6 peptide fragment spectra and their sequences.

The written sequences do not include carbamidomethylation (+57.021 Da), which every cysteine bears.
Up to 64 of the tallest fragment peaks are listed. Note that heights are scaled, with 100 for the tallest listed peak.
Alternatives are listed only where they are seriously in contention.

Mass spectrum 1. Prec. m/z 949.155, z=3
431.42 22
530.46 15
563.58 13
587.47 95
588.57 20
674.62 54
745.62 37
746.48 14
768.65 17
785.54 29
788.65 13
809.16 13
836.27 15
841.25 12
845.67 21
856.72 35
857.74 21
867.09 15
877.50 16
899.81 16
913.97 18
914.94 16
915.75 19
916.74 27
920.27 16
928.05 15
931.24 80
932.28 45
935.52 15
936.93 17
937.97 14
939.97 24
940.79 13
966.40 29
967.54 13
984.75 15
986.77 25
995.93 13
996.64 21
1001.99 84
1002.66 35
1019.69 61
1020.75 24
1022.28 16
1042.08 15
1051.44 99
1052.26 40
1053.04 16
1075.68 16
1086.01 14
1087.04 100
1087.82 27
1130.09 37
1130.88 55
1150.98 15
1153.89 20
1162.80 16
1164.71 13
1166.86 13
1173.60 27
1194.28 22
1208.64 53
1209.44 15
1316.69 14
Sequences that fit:
  ALCGVANVAYPTTEAELVAAVASGVQQR	fairly confident
Matched intensity: 49%
Ions assigned: {"431.42": "y3", "530.46": "y4", "587.47": "y5", "588.57": "y5 iso1", "674.62": "y6", "745.62": "y7", "746.48": "y7 iso1", "785.54": "b8", "856.72": "b9 or y17-H2O²⁺", "915.75": "y9", "966.40": "b19²⁺", "986.77": "y10", "995.93": "y19²⁺", "1001.99": "b20²⁺", "1002.66": "b10-NH3", "1019.69": "b10", "1020.75": "b10 iso1", "1051.44": "b21²⁺", "1087.04": "b22²⁺", "1130.09": "b23²⁺", "1173.60": "y23²⁺"}

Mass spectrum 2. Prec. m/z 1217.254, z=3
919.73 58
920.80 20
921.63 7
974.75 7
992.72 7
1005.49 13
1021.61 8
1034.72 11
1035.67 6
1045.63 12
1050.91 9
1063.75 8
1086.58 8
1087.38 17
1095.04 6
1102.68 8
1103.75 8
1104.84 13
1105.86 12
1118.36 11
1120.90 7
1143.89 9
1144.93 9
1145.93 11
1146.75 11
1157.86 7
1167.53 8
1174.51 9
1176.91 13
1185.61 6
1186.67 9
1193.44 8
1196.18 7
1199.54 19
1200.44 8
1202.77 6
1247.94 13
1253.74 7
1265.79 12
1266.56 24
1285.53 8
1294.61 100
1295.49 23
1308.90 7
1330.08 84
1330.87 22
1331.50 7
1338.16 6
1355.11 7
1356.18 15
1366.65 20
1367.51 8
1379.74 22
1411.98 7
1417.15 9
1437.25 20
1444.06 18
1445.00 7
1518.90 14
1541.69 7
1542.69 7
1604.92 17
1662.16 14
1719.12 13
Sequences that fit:
  TILDGDYDVAGPFNYGSGHINPVAAADPGLVYDAGK	fairly confident
Matched intensity: 46%
Ions assigned: {"919.73": "y9", "920.80": "y9 iso1", "974.75": "b9-H2O", "992.72": "b9", "1005.49": "y21²⁺", "1034.72": "y10", "1035.67": "y10 iso1", "1063.75": "b10", "1120.90": "b11", "1143.89": "y23²⁺ or b22-H2O²⁺", "1176.91": "y12", "1193.44": "b23-H2O²⁺", "1247.94": "y13", "1265.79": "y25²⁺", "1294.61": "y26²⁺", "1308.90": "b26²⁺", "1330.08": "y27²⁺", "1444.06": "y15", "1445.00": "y15 iso1", "1662.16": "y33²⁺"}

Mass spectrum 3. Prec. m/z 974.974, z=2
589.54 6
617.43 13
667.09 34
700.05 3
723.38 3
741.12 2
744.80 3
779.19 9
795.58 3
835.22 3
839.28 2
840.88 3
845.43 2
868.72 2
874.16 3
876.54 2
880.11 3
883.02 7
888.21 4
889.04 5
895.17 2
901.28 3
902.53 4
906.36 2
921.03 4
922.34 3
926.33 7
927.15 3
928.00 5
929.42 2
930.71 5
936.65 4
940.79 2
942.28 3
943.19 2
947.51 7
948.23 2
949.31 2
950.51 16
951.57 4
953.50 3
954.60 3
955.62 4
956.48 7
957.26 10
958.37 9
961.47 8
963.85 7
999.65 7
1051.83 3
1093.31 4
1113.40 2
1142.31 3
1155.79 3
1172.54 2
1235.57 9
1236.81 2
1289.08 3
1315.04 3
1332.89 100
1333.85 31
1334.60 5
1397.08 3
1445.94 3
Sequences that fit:
  LGGEFLPPSTPDANSAGYR	fairly confident
Matched intensity: 50%
Ions assigned: {"617.43": "b6", "667.09": "y13²⁺ or y6", "950.51": "y9", "951.57": "y9 iso1", "999.65": "b10", "1235.57": "y12", "1332.89": "y13", "1333.85": "y13 iso1"}

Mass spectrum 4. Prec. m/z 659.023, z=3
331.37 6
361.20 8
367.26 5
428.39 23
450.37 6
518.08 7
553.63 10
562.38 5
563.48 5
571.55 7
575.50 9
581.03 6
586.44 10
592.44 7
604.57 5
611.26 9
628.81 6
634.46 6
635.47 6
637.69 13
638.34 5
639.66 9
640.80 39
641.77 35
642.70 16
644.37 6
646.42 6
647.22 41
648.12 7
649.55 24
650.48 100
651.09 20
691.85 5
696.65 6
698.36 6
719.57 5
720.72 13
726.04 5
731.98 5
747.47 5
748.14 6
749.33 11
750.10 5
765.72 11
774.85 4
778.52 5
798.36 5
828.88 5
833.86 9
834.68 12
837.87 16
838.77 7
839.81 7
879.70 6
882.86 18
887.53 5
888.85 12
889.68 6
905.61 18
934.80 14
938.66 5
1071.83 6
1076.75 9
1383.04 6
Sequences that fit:
  VTTPLALNFLADGSFPPSK	confident
Matched intensity: 22%
Ions assigned: {"331.37": "y3", "428.39": "y4", "571.55": "b11²⁺", "575.50": "y5", "640.80": "y12²⁺", "696.65": "b7", "719.57": "y7", "765.72": "b15-H2O²⁺", "834.68": "y8", "837.87": "y16²⁺", "905.61": "y9", "938.66": "y18²⁺"}

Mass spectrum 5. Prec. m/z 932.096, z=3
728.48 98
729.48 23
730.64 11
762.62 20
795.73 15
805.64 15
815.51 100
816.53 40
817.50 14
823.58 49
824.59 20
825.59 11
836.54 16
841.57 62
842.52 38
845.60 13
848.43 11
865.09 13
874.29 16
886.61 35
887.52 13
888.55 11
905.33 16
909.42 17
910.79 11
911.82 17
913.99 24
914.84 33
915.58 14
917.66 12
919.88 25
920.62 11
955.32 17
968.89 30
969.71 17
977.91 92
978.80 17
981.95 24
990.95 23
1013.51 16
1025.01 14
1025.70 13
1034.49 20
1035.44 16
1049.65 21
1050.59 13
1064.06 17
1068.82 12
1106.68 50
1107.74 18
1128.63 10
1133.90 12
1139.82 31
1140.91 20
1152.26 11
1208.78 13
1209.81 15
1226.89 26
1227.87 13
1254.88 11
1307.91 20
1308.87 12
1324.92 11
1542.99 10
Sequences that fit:
  SGTFFETAPGNVVSFFGYASPSSYM(ox)K	fairly confident
Matched intensity: 49%
Ions assigned: {"728.48": "y6", "729.48": "y6 iso1", "815.51": "y7", "816.53": "y7 iso1", "823.58": "b8-H2O", "824.59": "b8-H2O iso1", "841.57": "b8", "842.52": "b8 iso1", "886.61": "y8", "887.52": "y8 iso1", "955.32": "b18²⁺", "977.91": "y18²⁺", "1049.65": "y9", "1050.59": "y9 iso1", "1106.68": "y10", "1107.74": "y10 iso1", "1208.78": "b12", "1324.92": "b25²⁺"}

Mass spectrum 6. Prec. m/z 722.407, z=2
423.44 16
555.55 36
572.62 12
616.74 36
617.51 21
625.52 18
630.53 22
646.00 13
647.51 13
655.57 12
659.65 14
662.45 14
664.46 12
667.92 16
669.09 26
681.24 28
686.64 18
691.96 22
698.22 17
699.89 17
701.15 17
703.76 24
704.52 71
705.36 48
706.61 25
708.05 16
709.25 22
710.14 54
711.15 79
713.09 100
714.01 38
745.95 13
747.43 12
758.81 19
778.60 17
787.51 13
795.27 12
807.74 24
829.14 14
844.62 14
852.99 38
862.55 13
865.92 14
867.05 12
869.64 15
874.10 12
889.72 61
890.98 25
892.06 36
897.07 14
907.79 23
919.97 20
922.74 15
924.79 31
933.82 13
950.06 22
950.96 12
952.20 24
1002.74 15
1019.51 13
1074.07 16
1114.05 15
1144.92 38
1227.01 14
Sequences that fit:
  LWAAIMDAQLLAK	confident
Matched intensity: 20%
Ions assigned: {"555.55": "b5", "572.62": "y5", "686.64": "b6", "713.09": "precursor-H2O²⁺", "758.81": "y7", "889.72": "y8", "1002.74": "y9", "1144.92": "y11", "1227.01": "b11"}

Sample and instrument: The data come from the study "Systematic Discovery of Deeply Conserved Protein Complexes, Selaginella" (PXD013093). The sample was sourced from Selaginella moellendorffii. Proteins were digested with trypsin. Acquisition instrument: Orbitrap Fusion Lumos. Fragment tolerance: 0.5 m/z.